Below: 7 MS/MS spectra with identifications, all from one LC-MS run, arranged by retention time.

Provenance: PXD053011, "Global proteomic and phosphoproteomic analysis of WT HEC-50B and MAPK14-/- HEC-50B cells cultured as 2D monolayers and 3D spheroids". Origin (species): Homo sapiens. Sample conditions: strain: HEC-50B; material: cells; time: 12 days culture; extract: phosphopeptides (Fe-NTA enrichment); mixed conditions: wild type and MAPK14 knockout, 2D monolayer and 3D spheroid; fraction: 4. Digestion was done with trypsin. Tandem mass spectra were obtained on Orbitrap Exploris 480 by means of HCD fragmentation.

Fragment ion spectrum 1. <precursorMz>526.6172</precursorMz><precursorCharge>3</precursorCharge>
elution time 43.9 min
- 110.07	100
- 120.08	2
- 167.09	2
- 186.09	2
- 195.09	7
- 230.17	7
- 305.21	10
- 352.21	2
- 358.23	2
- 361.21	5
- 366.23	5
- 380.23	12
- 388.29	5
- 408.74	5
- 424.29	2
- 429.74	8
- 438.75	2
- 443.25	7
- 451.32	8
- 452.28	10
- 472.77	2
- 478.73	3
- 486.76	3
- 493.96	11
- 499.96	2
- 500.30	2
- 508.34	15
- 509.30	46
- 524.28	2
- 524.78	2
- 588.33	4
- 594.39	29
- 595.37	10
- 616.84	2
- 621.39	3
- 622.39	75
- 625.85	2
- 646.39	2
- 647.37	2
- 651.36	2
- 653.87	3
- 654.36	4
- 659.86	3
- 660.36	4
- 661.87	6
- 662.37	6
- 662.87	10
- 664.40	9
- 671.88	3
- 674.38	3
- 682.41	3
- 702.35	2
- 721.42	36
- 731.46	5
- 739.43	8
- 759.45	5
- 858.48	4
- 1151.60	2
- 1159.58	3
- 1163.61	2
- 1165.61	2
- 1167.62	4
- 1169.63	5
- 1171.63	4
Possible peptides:
#1 [TMTpro]-FGLHGS[Phospho]SGK[TMTpro] (99%)
Mods: a TMTpro tag on the N-terminus, phosphorylation on S6 and a TMTpro tag on K9 | Chemical formula: C55[13C]14H111N14[15N]4O21P
Peak assignments: 110.07 is Imm-H | 120.08 is Imm-F | 167.09 is internal-HG-CO | 195.09 is internal-HG | 305.21 is cleaved tag | 361.21 is y5-H3PO4++ | 380.23 is b4++ | 408.74 is b5++ | 424.29 is a1+ | 429.74 is y6-H3PO4++ | 443.25 is b6-H3PO4++ | 451.32 is y1+ | 452.28 is b1+ | 478.73 is y6++ | 486.76 is b7-H3PO4++ | 493.96 is prec-H3PO4+++ | 508.34 is y2+ | 509.30 is b2+ | 594.39 is a3+ | 595.37 is y3+ | 622.39 is b3+ | 664.40 is y4-H3PO4+ | 721.42 is y5-H3PO4+ | 731.46 is a4+ | 759.45 is b4+ | 858.48 is y6-H3PO4+

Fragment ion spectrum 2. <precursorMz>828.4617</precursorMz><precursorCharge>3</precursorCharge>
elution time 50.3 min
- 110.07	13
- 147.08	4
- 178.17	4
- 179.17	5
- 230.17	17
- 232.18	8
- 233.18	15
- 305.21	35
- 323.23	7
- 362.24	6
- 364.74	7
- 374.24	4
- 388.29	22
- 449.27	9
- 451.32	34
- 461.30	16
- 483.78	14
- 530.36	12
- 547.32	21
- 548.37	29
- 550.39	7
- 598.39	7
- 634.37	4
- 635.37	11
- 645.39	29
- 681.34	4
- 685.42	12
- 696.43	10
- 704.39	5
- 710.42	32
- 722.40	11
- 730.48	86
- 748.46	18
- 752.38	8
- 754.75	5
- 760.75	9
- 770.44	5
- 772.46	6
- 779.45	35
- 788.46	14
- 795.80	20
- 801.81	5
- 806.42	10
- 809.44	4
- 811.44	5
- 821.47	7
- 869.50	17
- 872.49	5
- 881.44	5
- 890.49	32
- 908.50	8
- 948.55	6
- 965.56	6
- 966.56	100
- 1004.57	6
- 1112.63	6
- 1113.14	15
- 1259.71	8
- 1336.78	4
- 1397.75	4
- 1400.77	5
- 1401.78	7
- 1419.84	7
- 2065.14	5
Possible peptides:
#1 [TMTpro]-GSVSSVS[Phospho]PK[TMTpro]PPSSFK[TMTpro] (99%)
Mods: a TMTpro tag on the N-terminus, phosphorylation on S7, a TMTpro tag on K9 and a TMTpro tag on K15 | Chemical formula: C90[13C]21H183N20[15N]6O34P
Peak assignments: 305.21 is cleaved tag | 362.24 is b1+ | 449.27 is b2+ | 451.32 is y1+ | 483.78 is y6++ | 598.39 is y2+ | 635.37 is b4+ | 685.42 is y3+ | 704.39 is b5-H2O+ | 710.42 is b9-H3PO4++ | 722.40 is b5+ | 748.46 is y8++ | 772.46 is y4+ | 795.80 is prec-H3PO4+++ | 821.47 is b6+ | 869.50 is y5+ | 872.49 is y10-H2O++ | 890.49 is b7-H3PO4+ | 948.55 is y6-H2O+ | 966.56 is y6+ | 1419.84 is b9-H3PO4+

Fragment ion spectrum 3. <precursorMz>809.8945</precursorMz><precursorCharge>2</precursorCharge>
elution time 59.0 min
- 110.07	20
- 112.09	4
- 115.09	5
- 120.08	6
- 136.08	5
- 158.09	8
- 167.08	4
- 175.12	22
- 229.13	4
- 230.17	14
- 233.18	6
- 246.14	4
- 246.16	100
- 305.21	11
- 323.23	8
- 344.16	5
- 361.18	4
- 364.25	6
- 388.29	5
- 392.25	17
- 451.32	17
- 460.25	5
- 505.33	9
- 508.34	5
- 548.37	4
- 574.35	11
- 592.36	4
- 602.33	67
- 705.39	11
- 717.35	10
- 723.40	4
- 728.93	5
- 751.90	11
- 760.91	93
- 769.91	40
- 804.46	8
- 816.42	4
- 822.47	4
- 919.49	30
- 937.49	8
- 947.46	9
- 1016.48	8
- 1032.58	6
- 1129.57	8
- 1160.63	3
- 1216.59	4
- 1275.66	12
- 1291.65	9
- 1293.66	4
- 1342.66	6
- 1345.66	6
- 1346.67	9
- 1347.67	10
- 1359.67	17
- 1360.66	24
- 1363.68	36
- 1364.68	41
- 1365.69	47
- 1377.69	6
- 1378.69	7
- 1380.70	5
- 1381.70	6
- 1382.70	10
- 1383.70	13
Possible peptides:
#1 [TMTpro]-SLS[Phospho]MVDLQDAR (99%)
Mods: a TMTpro tag on the N-terminus and phosphorylation on S3 | Chemical formula: C58[13C]7H113N16[15N]2O25PS
Peak assignments: 112.09 is Imm-R-NH3 | 158.09 is y1-NH3+ | 175.12 is y1+ | 229.13 is y2-NH3+ | 246.16 is y2+ | 305.21 is cleaved tag | 344.16 is y3-NH3+ | 361.18 is y3+ | 364.25 is a1+ | 392.25 is b1+ | 505.33 is b2+ | 574.35 is b3-H3PO4+ | 602.33 is y5+ | 705.39 is b4-H3PO4+ | 717.35 is y6+ | 760.91 is prec-H3PO4++ | 804.46 is b5-H3PO4+ | 816.42 is y7+ | 919.49 is b6-H3PO4+ | 947.46 is y8+ | 1016.48 is y9-H3PO4+ | 1032.58 is b7-H3PO4+ | 1129.57 is y10-H3PO4+ | 1160.63 is b8-H3PO4+ | 1275.66 is b9-H3PO4+

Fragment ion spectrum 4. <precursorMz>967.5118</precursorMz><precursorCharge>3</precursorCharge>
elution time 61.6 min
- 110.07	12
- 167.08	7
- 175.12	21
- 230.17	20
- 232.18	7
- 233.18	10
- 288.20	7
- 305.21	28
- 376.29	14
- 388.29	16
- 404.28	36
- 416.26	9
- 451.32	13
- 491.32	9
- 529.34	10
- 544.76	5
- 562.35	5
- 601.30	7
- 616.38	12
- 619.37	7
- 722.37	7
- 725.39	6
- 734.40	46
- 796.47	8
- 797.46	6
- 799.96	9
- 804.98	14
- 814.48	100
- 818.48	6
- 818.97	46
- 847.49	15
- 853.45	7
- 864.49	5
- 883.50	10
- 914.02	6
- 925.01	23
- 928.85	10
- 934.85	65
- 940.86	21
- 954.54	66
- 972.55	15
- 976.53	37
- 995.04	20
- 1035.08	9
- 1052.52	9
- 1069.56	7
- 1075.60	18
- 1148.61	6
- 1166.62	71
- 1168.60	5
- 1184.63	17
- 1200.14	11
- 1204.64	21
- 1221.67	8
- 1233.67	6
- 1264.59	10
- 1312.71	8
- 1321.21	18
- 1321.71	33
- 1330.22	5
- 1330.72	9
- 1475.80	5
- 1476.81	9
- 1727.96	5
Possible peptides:
#1 [TMTpro]-VSQDLEVEK[TMTpro]PDAS[Phospho]PTSLQLR (99%)
Mods: a TMTpro tag on the N-terminus, a TMTpro tag on K9 and phosphorylation on S13 | Chemical formula: C110[13C]14H209N28[15N]4O44P
Peak assignments: 175.12 is y1+ | 288.20 is y2+ | 305.21 is cleaved tag | 376.29 is a1+ | 404.28 is b1+ | 416.26 is y3+ | 491.32 is b2+ | 529.34 is y4+ | 562.35 is internal-EK[TMTpro] | 616.38 is y5+ | 619.37 is b3+ | 734.40 is b4+ | 796.47 is y7-H2O+ | 797.46 is y7-NH3+ | 799.96 is y12-H3PO4++ | 814.48 is y7+ | 818.97 is b9++ | 847.49 is b5+ | 864.49 is y13-H3PO4++ | 883.50 is y8-H3PO4+ | 914.02 is y14-H3PO4++ | 925.01 is b11++ | 934.85 is prec-H3PO4+++ | 954.54 is y9-H3PO4+ | 976.53 is b6+ | 995.04 is b13-H3PO4++ | 1035.08 is y16-H3PO4++ | 1052.52 is y9+ | 1069.56 is y10-H3PO4+ | 1075.60 is b7+ | 1166.62 is y11-H3PO4+ | 1200.14 is y19-H3PO4++ | 1204.64 is b8+ | 1264.59 is y11+ | 1727.96 is y13-H3PO4+

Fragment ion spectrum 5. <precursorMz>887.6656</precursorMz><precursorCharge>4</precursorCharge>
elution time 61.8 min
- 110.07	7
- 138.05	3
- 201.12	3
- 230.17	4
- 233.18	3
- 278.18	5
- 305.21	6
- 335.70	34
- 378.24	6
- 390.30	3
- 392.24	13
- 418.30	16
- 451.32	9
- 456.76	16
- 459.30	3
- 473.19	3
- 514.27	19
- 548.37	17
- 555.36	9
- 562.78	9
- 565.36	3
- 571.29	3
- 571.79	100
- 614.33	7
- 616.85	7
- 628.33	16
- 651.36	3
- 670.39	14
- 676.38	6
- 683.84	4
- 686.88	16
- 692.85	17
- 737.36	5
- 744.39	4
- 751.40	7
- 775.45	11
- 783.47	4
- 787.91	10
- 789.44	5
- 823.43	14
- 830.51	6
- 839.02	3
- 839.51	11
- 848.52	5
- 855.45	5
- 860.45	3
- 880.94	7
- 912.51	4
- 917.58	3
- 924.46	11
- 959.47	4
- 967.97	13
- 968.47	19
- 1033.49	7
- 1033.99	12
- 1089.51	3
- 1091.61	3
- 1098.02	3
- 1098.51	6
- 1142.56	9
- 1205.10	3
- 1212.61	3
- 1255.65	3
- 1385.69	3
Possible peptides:
#1 [TMTpro]-IHDLEDDLEMSSDASDAS[Phospho]GEEGGRVPK[TMTpro] (99%)
Mods: a TMTpro tag on the N-terminus, phosphorylation on S18 and a TMTpro tag on K27 | Chemical formula: C131[13C]14H234N35[15N]4O59PS
Peak assignments: 110.07 is Imm-H | 278.18 is b2++ | 305.21 is cleaved tag | 335.70 is b3++ | 390.30 is a1+ | 392.24 is b4++ | 418.30 is b1+ | 451.32 is y1+ | 456.76 is b5++ | 459.30 is y6++ | 473.19 is internal-DLED | 514.27 is b6++ | 548.37 is y2+ | 555.36 is b2+ | 562.78 is b7-H2O++ | 571.79 is b7++ | 616.85 is y9++ | 628.33 is b8++ | 651.36 is y10-H3PO4++ | 670.39 is b3+ | 683.84 is b9-H2O++ | 686.88 is y11-H3PO4++ | 692.85 is b9++ | 744.39 is y12-H3PO4++ | 783.47 is b4+ | 787.91 is y13-H3PO4++ | 823.43 is y14-H3PO4++ | 880.94 is y15-H3PO4++ | 912.51 is b5+ | 917.58 is y6+ | 924.46 is y16-H3PO4++ | 967.97 is y17-H3PO4++ | 968.47 is y17-H3PO4++ isotope | 1033.49 is y18-H3PO4++ | 1033.99 is y18-H3PO4++ isotope | 1098.02 is y19-H3PO4++ | 1098.51 is y19-H3PO4++ isotope | 1142.56 is b7+ | 1255.65 is b8+

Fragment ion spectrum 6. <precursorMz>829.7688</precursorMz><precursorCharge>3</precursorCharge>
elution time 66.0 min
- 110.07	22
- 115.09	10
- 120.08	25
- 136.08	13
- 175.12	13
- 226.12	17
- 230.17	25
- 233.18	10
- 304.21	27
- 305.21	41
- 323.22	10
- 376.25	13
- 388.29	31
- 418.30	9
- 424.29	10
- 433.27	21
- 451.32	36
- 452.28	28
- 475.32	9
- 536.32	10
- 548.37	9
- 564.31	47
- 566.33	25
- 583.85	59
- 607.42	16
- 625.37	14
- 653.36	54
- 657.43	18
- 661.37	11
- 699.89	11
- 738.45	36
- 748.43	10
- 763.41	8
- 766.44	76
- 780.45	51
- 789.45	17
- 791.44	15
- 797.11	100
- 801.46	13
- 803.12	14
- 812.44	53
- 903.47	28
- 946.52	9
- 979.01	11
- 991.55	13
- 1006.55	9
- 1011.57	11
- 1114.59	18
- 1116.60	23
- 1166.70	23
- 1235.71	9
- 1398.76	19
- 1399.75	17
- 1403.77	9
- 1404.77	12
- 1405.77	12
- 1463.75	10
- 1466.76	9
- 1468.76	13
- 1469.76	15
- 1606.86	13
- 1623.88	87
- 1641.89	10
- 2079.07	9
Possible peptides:
#1 [TMTpro]-FNSLPQYS[Phospho]PVTFDRK[TMTpro] (99%)
Mods: a TMTpro tag on the N-terminus, phosphorylation on S8 and a TMTpro tag on K15 | Chemical formula: C99[13C]14H174N23[15N]4O33P
Peak assignments: 120.08 is Imm-F | 136.08 is Imm-Y | 226.12 is internal-PQ | 304.21 is y2++ | 305.21 is cleaved tag | 424.29 is a1+ | 451.32 is y1+ | 452.28 is b1+ | 566.33 is b2+ | 583.85 is y7++ | 607.42 is y2+ | 625.37 is a3+ | 653.36 is b3+ | 699.89 is y9-H3PO4++ | 738.45 is a4+ | 748.43 is b4-H2O+ | 766.44 is b4+ | 797.11 is prec-H3PO4+++ | 812.44 is y11-H3PO4++ | 991.55 is b6+ | 1166.70 is y7+ | 1235.71 is y8-H3PO4+ | 1398.76 is y9-H3PO4+ | 1623.88 is y11-H3PO4+

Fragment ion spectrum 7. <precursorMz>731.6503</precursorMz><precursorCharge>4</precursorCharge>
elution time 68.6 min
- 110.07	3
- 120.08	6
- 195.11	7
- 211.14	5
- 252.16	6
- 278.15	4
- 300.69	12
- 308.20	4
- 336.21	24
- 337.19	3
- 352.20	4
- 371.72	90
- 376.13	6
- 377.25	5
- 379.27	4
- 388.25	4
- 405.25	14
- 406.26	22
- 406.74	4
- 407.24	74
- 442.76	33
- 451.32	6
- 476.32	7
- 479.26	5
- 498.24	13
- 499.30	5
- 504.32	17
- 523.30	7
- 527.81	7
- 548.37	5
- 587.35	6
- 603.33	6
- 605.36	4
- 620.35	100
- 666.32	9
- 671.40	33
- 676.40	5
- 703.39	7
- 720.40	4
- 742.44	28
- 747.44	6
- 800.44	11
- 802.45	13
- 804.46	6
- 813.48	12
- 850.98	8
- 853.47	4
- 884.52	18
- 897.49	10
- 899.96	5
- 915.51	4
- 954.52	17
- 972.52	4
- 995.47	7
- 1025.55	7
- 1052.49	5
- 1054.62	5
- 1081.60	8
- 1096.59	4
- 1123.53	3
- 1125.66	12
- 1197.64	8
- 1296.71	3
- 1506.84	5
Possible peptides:
#1 [TMTpro]-TPPAAAALGAPPPLVTAAGPPT[Phospho]PPGPPR (99%)
Mods: a TMTpro tag on the N-terminus and phosphorylation on T22 | Chemical formula: C125[13C]7H213N32[15N]2O38P
Peak assignments: 195.11 is internal-PP | 211.14 is internal-PL | 308.20 is internal-PPL | 337.19 is internal-PPAA | 352.20 is y3-NH3+ | 376.13 is internal-PPT[Phospho] | 405.25 is internal-PPPL | 406.26 is b1+ | 479.26 is internal-PPAAAA | 498.24 is y9++ | 504.32 is internal-PPPLV | 523.30 is y5+ | 603.33 is y6-NH3+ | 605.36 is internal-PPPLVT | 620.35 is y6+ | 671.40 is b4+ | 703.39 is y7-H3PO4+ | 742.44 is b5+ | 800.44 is y8-H3PO4+ | 802.45 is y17-H3PO4++ | 813.48 is b6+ | 850.98 is y18-H3PO4++ | 884.52 is b7+ | 897.49 is y9-H3PO4+ | 899.96 is y18++ | 954.52 is y10-H3PO4+ | 995.47 is y9+ | 1025.55 is y11-H3PO4+ | 1052.49 is y10+ | 1054.62 is b9+ | 1096.59 is y12-H3PO4+ | 1123.53 is y11+ | 1125.66 is b10+ | 1197.64 is y13-H3PO4+ | 1296.71 is y14-H3PO4+ | 1506.84 is y16-H3PO4+